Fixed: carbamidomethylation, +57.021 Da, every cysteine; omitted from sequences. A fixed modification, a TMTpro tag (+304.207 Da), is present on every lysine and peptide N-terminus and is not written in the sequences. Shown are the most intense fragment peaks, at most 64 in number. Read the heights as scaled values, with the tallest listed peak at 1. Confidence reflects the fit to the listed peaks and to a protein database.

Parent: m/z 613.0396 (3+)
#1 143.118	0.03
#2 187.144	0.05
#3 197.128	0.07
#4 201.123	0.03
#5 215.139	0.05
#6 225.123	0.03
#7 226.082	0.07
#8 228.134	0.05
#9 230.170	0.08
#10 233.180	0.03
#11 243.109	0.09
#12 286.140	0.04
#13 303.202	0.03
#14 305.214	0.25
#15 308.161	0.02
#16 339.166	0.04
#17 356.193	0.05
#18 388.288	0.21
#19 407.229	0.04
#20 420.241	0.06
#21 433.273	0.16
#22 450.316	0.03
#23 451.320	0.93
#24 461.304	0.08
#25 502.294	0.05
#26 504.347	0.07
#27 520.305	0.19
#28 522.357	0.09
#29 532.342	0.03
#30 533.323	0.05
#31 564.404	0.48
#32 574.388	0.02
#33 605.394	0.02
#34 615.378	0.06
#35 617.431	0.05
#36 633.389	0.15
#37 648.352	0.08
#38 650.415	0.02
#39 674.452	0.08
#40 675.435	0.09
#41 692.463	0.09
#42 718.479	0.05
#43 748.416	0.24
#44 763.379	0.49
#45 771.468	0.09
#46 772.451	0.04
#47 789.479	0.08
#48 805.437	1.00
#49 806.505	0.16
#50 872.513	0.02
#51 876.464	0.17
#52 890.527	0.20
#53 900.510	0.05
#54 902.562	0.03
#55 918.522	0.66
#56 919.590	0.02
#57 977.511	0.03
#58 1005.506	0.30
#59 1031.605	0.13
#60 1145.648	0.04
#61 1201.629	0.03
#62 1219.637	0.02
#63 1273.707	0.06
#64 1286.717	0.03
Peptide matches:
1. QSLDGLLNQLK - 99%
PTMs: only the fixed ones
Elemental formula: C69[13C]14H143N17[15N]4O24
Calculated monoisotopic mass: 1836.0966 Da
Share of listed intensity explained: 68%
Cleavages seen: 10 of 10
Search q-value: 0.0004
From protein: Dynein heavy chain, cytosolic (DYNC1H1, A0A9F3QUA9)
Protein's organism: Python bivittatus
Precursor neutral mass: 1836.097 Da
Residues the ladder does not order: none
Ions assigned:
#1 143.118	0.03 <?>
#2 187.144	0.05 <?>
#3 197.128	0.07 <?>
#4 201.123	0.03 <internal-SL>
#5 215.139	0.05 <?>
#6 225.123	0.03 <?>
#7 226.082	0.07 <?>
#8 228.134	0.05 <internal-LN>
#9 230.170	0.08 <?>
#10 233.180	0.03 <?>
#11 243.109	0.09 <internal-NQ>
#12 286.140	0.04 <internal-LDG>
#13 303.202	0.03 <?>
#14 305.214	0.25 <whole tag>
#15 308.161	0.02 <?>
#16 339.166	0.04 <?>
#17 356.193	0.05 <internal-LNQ>
#18 388.288	0.21 <?>
#19 407.229	0.04 <?>
#20 420.241	0.06 <?>
#21 433.273	0.16 <b_1>
#22 450.316	0.03 <?>
#23 451.320	0.93 <y_1>
#24 461.304	0.08 <?>
#25 502.294	0.05 <b_2-H2O>
#26 504.347	0.07 <?>
#27 520.305	0.19 <b_2>
#28 522.357	0.09 <?>
#29 532.342	0.03 <?>
#30 533.323	0.05 <?>
#31 564.404	0.48 <y_2>
#32 574.388	0.02 <?>
#33 605.394	0.02 <a_3>
#34 615.378	0.06 <b_3-H2O>
#35 617.431	0.05 <?>
#36 633.389	0.15 <b_3>
#37 648.352	0.08 <?>
#38 650.415	0.02 <?>
#39 674.452	0.08 <y_3-H2O>
#40 675.435	0.09 <y_3-NH3>
#41 692.463	0.09 <y_3>
#42 718.479	0.05 <?>
#43 748.416	0.24 <b_4>
#44 763.379	0.49 <?>
#45 771.468	0.09 <?>
#46 772.451	0.04 <?>
#47 789.479	0.08 <y_4-NH3>
#48 805.437	1.00 <b_5>
#49 806.505	0.16 <y_4>
#50 872.513	0.02 <?>
#51 876.464	0.17 <?>
#52 890.527	0.20 <a_6>
#53 900.510	0.05 <b_6-H2O>
#54 902.562	0.03 <y_5-NH3>
#55 918.522	0.66 <b_6>
#56 919.590	0.02 <y_5>
#57 977.511	0.03 <?>
#58 1005.506	0.30 <?>
#59 1031.605	0.13 <b_7>
#60 1145.648	0.04 <b_8>
#61 1201.629	0.03 <?>
#62 1219.637	0.02 <?>
#63 1273.707	0.06 <b_9>
#64 1286.717	0.03 <?>

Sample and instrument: The sample originates from Python bivittatus. Recorded for this sample: material: heart ventricle tissue; mixed: pooled feeding timepoints (TMT multiplex). Proteins were cut into peptides with trypsin. Spectra were acquired on Q Exactive HF-X. Peaks come from MaxQuant's processed lists, in which most multiply charged fragments are given as 1+.